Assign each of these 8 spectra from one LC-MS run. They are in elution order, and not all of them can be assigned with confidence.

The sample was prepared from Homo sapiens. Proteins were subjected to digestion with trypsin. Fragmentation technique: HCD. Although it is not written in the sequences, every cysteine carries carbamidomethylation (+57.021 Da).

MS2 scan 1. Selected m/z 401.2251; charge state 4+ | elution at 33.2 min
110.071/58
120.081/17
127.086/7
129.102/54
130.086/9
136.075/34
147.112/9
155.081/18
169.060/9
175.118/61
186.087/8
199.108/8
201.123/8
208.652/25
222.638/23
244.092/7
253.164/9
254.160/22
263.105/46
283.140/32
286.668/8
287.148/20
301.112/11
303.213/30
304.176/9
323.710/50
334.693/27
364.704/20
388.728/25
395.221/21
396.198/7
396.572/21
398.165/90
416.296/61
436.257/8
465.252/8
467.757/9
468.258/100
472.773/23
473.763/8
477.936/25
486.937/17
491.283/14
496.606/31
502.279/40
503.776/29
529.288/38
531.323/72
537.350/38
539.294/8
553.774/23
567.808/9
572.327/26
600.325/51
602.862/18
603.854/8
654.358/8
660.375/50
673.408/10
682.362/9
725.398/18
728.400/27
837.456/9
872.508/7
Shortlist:
1. PGQDIRPIGHDIKR	99%
Modified residues: none
Precursor error: -5.3 ppm
Species: Homo sapiens
Assignments: y(1) = 175.12, y(2) = 303.21, y(3) = 416.30, y(3)++ = 208.65, y(4) = 531.32, y(5)++ = 334.69, y(6) = 725.40, y(10)++ = 602.86, y(11)++ = 660.38, y(13)+++ = 502.28, b(2) = 155.08, b(3) = 283.14, b(4) = 398.17, b(9)++ = 467.76, b(11)+++ = 396.20, a(2) = 127.09, internal GQD = 301.11, immonium H = 110.07

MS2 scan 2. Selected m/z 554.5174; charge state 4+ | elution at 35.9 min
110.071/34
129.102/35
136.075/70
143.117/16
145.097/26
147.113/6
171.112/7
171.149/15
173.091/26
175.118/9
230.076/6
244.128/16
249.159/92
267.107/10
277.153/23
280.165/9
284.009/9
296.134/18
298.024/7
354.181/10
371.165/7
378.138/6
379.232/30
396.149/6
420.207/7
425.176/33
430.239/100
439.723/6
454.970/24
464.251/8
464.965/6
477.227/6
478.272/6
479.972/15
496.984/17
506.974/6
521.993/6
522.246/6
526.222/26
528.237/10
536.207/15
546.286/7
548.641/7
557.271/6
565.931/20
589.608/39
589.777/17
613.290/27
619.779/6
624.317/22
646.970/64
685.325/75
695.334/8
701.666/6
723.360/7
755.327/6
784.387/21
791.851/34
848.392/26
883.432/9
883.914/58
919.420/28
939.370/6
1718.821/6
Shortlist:
1. IYTAALN(deam)DRDQGGGSAGHPASR	50%
2. IYTAALNDRDQ(deam)GGGSAGHPASR	40%
Species: Homo sapiens
Assignments under the best match: y(1) = 175.12, y(4) = 430.24, y(6) = 624.32, y(9)++ = 420.21, y(11)++ = 477.23, y(16)++ = 791.85, y(16)+++ = 528.24, y(17)++ = 848.39, y(17)+++ = 565.93, y(18)++ = 883.91, y(18)+++ = 589.61, y(19)++ = 919.42, y(19)+++ = 613.29, y(20)+++ = 646.97, b(2) = 277.15, y(10)-H2O++ = 439.72, y(13)-H2O++ = 589.78, a(2) = 249.16, internal TA-CO = 145.10, internal TA = 173.09, internal TAA = 244.13, immonium H = 110.07, immonium Y = 136.08

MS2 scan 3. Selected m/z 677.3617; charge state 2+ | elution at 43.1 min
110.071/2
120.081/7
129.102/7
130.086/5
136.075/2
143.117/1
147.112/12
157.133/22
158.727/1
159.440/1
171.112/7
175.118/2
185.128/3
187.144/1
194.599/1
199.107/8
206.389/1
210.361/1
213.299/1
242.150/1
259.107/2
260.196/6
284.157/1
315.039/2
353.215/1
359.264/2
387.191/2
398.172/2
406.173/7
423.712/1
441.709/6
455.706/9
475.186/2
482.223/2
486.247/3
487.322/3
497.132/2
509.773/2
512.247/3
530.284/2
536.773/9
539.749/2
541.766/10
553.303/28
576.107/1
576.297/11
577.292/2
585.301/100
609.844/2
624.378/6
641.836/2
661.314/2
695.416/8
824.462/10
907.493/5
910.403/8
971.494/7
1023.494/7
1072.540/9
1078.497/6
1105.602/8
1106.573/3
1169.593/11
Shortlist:
1. ALPTM(ox)EAHQVIK	99%
Modified residues: oxidation on M5
Precursor error: -2.5 ppm
Species: Homo sapiens
Assignments: y(1) = 147.11, y(2) = 260.20, y(3) = 359.26, y(4) = 487.32, y(5) = 624.38, y(6) = 695.42, y(7) = 824.46, y(8) = 971.49, y(8)++ = 486.25, y(9) = 1072.54, y(9)++ = 536.77, y(10) = 1169.59, y(10)++ = 585.30, y(11)++ = 641.84, b(2) = 185.13, y(1)-H2O = 129.10, y(1)-NH3 = 130.09, y(8)-CH4SO = 907.49, y(10)-CH4SO = 1105.60, y(10)-CH4SO++ = 553.30, y(10)-H2O++ = 576.30, y(11)-CH4SO++ = 609.84, b(5)-H2O = 512.25, a(2) = 157.13, internal PT-CO = 171.11, internal PT = 199.11, internal PTM(ox)E = 475.19, immonium H = 110.07

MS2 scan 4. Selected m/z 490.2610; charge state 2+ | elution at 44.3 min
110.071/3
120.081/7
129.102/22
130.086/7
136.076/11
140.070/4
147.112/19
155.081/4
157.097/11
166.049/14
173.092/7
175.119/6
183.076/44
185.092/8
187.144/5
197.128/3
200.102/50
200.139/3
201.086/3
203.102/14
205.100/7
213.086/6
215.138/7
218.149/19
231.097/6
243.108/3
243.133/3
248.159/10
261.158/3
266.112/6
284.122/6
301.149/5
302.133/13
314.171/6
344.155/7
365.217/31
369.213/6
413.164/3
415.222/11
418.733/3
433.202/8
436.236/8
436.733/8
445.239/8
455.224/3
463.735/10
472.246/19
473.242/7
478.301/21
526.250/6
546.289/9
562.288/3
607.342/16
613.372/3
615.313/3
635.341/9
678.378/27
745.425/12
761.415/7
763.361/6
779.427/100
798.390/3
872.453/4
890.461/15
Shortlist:
1. AQTAELFAK via the M+1 peak	90%
Modified residues: none
Species: Homo sapiens
Assignments: y(1) = 147.11, y(2) = 218.15, y(3) = 365.22, y(4) = 478.30, y(5) = 607.34, y(6) = 678.38, y(7) = 779.43, b(2) = 200.10, b(3) = 301.15, y(1)-H2O = 129.10, y(1)-NH3 = 130.09, y(2)-H2O = 200.14, y(7)-H2O = 761.42, y(8)-NH3 = 890.46, y(8)-H2O++ = 445.24, b(2)-NH3 = 183.08, b(3)-NH3 = 284.12, internal TA-H2O = 155.08, internal TA = 173.09, internal AE = 201.09, internal EL-CO = 215.14, internal EL = 243.13, internal LF = 261.16, internal TAE = 302.13, internal AEL = 314.17, immonium F = 120.08

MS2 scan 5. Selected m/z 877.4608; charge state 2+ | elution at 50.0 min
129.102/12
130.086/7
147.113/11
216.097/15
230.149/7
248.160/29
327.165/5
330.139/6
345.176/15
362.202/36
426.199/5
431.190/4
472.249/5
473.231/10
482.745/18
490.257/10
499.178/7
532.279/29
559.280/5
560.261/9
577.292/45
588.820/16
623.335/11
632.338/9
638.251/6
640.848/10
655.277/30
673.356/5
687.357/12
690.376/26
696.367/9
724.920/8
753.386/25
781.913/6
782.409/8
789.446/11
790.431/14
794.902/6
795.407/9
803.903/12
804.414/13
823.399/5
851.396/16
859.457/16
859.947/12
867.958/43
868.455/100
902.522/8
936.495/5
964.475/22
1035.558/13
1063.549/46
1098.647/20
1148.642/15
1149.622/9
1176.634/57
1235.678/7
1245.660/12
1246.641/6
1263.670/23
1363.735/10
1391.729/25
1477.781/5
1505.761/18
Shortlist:
1. (carb)-MMGHRPVLVLSQNTK	99%
Modified residues: carbamylation on the N-terminus
Precursor error: -3.2 ppm
Species: Homo sapiens
Assignments: y(1) = 147.11, y(2) = 248.16, y(3) = 362.20, y(4) = 490.26, y(5) = 577.29, y(6) = 690.38, y(7) = 789.45, y(8) = 902.52, y(10) = 1098.65, y(13)++ = 724.92, y(14)++ = 790.43, b(14)++ = 804.41, y(1)-H2O = 129.10, y(1)-NH3 = 130.09, y(2)-H2O = 230.15, y(3)-NH3 = 345.18, y(4)-H2O = 472.25, y(4)-NH3 = 473.23, y(5)-H2O = 559.28, y(5)-NH3 = 560.26, y(6)-NH3 = 673.36, b(11)-H2O = 1246.64, b(14)-H2O++ = 795.41, p-H2O++ = 868.46, internal SQ = 216.10, internal SQN = 330.14, internal SQNT = 431.19

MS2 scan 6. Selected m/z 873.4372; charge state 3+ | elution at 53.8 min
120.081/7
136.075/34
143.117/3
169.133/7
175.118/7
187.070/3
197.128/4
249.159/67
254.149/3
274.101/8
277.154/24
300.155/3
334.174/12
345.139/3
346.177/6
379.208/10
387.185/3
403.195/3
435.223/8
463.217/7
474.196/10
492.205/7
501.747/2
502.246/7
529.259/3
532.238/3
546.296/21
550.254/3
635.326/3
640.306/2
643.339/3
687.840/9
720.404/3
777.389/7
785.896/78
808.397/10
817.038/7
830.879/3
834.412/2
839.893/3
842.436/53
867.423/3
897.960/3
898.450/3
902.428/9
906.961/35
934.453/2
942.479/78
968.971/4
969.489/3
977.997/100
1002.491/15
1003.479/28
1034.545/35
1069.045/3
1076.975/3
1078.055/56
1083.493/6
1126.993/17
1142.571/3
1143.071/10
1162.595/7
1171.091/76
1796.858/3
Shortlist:
1. YIGESLAAELPVSTQRPGSDTVGGGR via the M+1 peak	90%
Modified residues: none
Species: Homo sapiens
Assignments: y(1) = 175.12, y(4) = 346.18, y(6) = 546.30, y(9)++ = 403.20, y(10) = 902.43, y(14)++ = 687.84, y(16)++ = 785.90, y(17)++ = 842.44, y(19)++ = 942.48, y(20)++ = 978.00, y(21)++ = 1034.55, y(22)++ = 1078.06, y(23)++ = 1142.57, y(24)++ = 1171.09, b(2) = 277.15, b(3) = 334.17, b(4) = 463.22, b(5) = 550.25, b(9) = 934.45, b(17)++ = 906.96, y(13)-H2O++ = 635.33, y(16)-NH3++ = 777.39, y(20)-NH3++ = 969.49, y(22)-H2O++ = 1069.05, y(24)-NH3++ = 1162.60, b(5)-H2O = 532.24, b(17)-H2O++ = 897.96, b(17)-NH3++ = 898.45, a(2) = 249.16, a(4) = 435.22, p-NH3+++ = 867.42, internal PV-CO = 169.13, internal GE = 187.07, internal PV = 197.13, internal GES = 274.10, internal IGE = 300.16, internal IGES = 387.19, immonium Y = 136.08, y(23)++ 13C = 1143.07

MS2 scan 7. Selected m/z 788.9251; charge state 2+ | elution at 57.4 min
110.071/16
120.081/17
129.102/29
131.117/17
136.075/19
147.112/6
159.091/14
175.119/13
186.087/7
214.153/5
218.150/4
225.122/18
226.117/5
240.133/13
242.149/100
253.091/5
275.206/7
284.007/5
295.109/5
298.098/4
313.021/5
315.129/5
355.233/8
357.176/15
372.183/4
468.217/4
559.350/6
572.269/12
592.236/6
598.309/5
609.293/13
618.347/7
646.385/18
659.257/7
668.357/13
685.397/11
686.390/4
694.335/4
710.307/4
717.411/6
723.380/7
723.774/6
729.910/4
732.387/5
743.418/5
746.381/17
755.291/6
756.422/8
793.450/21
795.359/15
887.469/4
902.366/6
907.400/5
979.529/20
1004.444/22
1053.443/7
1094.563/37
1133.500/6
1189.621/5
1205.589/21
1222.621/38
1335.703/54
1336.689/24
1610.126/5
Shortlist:
1. IQIQDWFSNGIKK	99%
Modified residues: none
Precursor error: -3.3 ppm
Species: Homo sapiens
Assignments: y(1) = 147.11, y(2) = 275.21, y(5) = 559.35, y(6) = 646.39, y(7) = 793.45, y(8) = 979.53, y(9) = 1094.56, y(10) = 1222.62, y(11) = 1335.70, y(11)++ = 668.36, y(12)++ = 732.39, b(2) = 242.15, b(3) = 355.23, b(5) = 598.31, y(1)-H2O = 129.10, y(10)-NH3 = 1205.59, y(12)-H2O++ = 723.38, b(2)-NH3 = 225.12, a(2) = 214.15, internal IQD = 357.18, immonium F = 120.08, immonium W = 159.09

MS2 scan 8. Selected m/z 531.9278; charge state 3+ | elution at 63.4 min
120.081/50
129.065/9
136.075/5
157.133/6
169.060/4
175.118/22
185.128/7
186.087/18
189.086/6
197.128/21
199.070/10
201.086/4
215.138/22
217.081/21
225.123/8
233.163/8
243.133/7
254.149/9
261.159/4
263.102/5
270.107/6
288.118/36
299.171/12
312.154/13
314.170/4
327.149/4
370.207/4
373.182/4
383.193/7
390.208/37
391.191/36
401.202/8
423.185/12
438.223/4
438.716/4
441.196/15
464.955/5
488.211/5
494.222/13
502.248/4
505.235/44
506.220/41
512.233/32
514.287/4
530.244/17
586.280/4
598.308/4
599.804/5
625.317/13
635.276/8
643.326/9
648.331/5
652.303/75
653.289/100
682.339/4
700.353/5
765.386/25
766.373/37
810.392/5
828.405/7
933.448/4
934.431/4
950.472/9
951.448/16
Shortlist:
1. ELSEALGQIFDSQ(deam)R	98%
Modified residues: deamidation on Q13
Precursor error: -4.2 ppm
Species: Homo sapiens
Assignments: y(1) = 175.12, y(3) = 391.19, y(4) = 506.22, y(5) = 653.29, y(5)++ = 327.15, y(6) = 766.37, y(8) = 951.45, b(2) = 243.13, b(5) = 530.24, b(6) = 643.33, b(7) = 700.35, b(8) = 828.41, y(3)-H2O = 373.18, y(4)-H2O = 488.21, y(5)-H2O = 635.28, y(7)-H2O++ = 438.72, y(8)-H2O = 933.45, y(8)-NH3 = 934.43, b(2)-H2O = 225.12, b(3)-H2O = 312.15, b(4)-H2O = 441.20, b(5)-H2O = 512.23, b(6)-H2O = 625.32, b(7)-H2O = 682.34, b(8)-H2O = 810.39, a(2) = 215.14, a(5) = 502.25, internal AL-CO = 157.13, internal AL = 185.13, internal GQ = 186.09, internal SE-CO = 189.09, internal SE-H2O = 199.07, internal EA = 201.09, internal SE = 217.08, internal IF-CO = 233.16, internal IF = 261.16, internal FD = 263.10, internal SEA-H2O = 270.11, internal SEA = 288.12, internal LGQ = 299.17, internal EAL = 314.17, internal ALGQ = 370.21, internal LSEA = 401.20, immonium F = 120.08